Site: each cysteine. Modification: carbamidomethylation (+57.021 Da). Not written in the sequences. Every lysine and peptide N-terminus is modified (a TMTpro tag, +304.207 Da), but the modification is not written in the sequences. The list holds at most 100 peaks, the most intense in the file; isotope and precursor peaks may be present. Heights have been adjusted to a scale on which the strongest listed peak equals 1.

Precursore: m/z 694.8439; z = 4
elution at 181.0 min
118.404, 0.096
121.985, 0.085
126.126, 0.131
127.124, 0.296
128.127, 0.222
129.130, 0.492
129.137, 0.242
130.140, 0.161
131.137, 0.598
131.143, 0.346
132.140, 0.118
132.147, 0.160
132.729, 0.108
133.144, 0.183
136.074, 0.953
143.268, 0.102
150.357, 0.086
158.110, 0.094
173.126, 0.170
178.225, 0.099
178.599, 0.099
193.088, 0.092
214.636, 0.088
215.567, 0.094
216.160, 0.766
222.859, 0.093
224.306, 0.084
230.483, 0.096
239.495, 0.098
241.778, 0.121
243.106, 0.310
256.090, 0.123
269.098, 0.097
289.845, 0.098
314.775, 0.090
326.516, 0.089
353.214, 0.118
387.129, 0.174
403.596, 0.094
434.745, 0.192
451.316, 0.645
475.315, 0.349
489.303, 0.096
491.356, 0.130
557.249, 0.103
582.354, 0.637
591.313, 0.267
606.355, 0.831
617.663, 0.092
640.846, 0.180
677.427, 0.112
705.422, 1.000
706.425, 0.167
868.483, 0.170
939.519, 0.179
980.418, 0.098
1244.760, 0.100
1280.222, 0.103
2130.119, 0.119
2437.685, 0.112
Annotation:
| m/z | ion |
|---|---|
| 126.13 | tag reporter |
| 127.12 | tag reporter |
| 128.13 | tag reporter |
| 129.13 | tag reporter |
| 129.14 | tag reporter |
| 130.14 | tag reporter |
| 131.14 | tag reporter |
| 131.14 | tag reporter |
| 132.14 | tag reporter |
| 132.15 | tag reporter |
| 133.14 | tag reporter |
| 136.07 | Y immonium |
| 243.11 | internal-NQ |
| 451.32 | y1 |
| 475.32 | b2 |
| 582.35 | y2 |
| 606.36 | b3 |
| 677.43 | y3-H2O |
| 705.42 | b4 |
| 706.43 | b4+i |
| 868.48 | b5 |
| 939.52 | b6 |
Leading candidate: GLMVYANQVASDMMVS(+79.97)LMK, 0.50; alternatively GLMVYANQVAS(+79.97)DMMVSLMK, 0.35
The site of the modification is ambiguous.
Protein's organism: Homo sapiens
Precursor neutral mass: 2775.346 Da

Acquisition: Source organism: Homo sapiens. Digestion was done with trypsin. MS instrument: Q Exactive | fragmentation: HCD.